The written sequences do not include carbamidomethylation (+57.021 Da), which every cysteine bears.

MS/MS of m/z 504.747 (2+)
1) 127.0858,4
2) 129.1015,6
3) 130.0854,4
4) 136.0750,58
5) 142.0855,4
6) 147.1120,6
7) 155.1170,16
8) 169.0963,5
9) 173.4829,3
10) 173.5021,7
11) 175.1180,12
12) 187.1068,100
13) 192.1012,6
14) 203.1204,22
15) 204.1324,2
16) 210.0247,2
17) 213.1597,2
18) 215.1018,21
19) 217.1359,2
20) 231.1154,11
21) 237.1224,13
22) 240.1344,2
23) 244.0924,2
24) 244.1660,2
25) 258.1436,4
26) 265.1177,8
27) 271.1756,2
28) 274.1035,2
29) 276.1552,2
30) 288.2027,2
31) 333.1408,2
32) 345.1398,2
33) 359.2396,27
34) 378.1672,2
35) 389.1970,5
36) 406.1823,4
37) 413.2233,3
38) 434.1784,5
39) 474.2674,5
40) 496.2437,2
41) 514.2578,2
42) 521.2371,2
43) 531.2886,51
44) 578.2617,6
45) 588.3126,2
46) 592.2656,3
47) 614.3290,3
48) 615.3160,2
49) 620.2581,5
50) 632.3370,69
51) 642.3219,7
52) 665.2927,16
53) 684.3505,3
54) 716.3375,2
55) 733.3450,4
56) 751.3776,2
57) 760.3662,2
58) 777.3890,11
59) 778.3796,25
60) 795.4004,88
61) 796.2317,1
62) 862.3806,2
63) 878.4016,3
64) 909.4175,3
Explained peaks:
y1-H2O+ 129.1015
y1-NH3+ 130.0854
y1+ 147.1120
y2-NH3+ 187.1068
a2+ 203.1204
y2+ 204.1324
b2+ 231.1154
int. LSG-H2O 240.1344
int. GEG 244.0924
int. LSG 258.1436
b4-H2O+ 413.2233
y5+ 521.2371
y6+ 578.2617
y7+ 665.2927
y8-H2O+ 760.3662
y8+ 778.3796
b9+ 862.3806
y9+ 909.4175
Candidate: VMLSGMGEGK
P(correct): 99%
Formula: C41H73N11O14S2 | Bonds covered: 7 of 9 | Taxon: Mus musculus | Stretches of unproven order: M6-E8
Likely co-fragmented peptide: DVYTGDALR/2 at m/z 505.25, with y1+ 175.1180, b2+ 215.1018, y2+ 288.2027, y3+ 359.2396, b3+ 378.1672, y4+ 474.2674, y5+ 531.2886, y6+ 632.3370, y7+ 795.4004

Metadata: The origin of the sample is Mus musculus. Enzyme used for proteolysis: trypsin. MS2 spectra: HCD, acquired on Orbitrap Fusion Lumos.